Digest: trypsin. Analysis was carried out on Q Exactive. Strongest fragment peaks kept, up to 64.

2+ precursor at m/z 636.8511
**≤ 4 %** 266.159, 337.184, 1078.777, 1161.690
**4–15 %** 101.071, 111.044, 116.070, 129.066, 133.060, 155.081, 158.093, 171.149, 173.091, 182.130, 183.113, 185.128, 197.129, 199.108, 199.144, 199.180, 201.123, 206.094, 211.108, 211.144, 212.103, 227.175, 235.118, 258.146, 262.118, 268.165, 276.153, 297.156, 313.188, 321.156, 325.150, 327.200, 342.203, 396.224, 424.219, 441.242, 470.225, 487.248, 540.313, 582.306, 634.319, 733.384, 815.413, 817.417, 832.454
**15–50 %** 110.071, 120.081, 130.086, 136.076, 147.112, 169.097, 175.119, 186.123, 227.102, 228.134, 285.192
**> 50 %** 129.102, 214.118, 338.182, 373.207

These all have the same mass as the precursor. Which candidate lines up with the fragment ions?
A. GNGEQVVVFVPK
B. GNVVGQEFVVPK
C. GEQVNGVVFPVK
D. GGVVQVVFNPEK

Selected: D, GGVVQVVFNPEK.

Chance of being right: 99%
Ions assigned:
147.112  y1+
276.153  y2+
373.207  y3+
487.248  y4+
634.319  y5+
733.384  y6+
832.454  y7+
214.118  b3+
313.188  b4+
441.242  b5+
540.313  b6+
129.102  y1-H2O+
130.086  y1-NH3+
258.146  y2-H2O+
470.225  y4-NH3+
424.219  b5-NH3+
186.123  a3+
285.192  a4+
327.200  int. VVQ
101.071  imm(Q)
120.081  imm(F)